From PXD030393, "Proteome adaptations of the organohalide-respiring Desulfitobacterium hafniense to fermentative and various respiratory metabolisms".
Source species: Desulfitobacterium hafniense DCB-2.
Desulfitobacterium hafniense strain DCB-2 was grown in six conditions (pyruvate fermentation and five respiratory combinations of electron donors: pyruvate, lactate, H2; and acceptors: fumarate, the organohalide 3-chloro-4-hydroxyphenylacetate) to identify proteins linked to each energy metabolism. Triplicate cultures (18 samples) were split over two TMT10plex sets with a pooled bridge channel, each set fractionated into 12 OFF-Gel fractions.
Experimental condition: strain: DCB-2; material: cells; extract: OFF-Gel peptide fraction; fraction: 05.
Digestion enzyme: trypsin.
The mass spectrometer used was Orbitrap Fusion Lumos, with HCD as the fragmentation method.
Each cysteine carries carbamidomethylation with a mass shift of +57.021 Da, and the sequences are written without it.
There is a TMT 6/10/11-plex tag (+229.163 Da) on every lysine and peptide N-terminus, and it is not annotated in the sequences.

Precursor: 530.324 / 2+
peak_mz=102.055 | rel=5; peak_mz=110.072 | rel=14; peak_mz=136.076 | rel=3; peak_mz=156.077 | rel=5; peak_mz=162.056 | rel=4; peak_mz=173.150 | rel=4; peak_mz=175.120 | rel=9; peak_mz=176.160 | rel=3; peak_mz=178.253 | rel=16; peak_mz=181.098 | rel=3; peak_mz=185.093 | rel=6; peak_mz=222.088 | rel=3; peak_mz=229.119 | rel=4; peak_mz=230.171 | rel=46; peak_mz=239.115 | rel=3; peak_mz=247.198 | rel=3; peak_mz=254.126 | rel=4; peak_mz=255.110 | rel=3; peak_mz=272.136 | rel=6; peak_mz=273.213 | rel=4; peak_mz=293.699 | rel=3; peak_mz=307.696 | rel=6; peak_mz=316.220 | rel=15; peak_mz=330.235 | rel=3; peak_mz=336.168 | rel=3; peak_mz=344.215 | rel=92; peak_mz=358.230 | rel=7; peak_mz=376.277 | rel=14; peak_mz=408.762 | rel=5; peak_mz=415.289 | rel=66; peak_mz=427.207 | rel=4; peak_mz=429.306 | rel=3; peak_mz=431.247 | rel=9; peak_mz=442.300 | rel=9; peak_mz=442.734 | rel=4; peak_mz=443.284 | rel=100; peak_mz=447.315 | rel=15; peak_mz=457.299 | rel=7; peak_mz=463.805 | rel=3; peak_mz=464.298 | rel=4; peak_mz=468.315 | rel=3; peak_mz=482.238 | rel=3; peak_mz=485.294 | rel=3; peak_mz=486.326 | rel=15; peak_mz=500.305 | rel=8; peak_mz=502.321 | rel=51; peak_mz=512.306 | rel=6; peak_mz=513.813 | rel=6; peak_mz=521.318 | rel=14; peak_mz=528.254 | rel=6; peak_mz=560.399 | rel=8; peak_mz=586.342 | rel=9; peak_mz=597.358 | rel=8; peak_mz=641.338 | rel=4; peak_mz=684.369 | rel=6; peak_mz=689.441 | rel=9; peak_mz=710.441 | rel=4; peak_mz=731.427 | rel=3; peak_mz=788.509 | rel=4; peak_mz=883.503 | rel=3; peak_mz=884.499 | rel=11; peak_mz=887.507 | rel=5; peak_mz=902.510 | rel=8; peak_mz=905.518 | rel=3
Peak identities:
ion	m/z
y1	175.12
b2	344.22
b3	457.30
y2-H2O	272.14
a2	316.22
a3	429.31
precursor-H2O²⁺	521.32
intact tag	230.17
Putative IDs:
#1 GGIILSDR (moderate, 80%)
Measured neutral mass: 1058.633 Da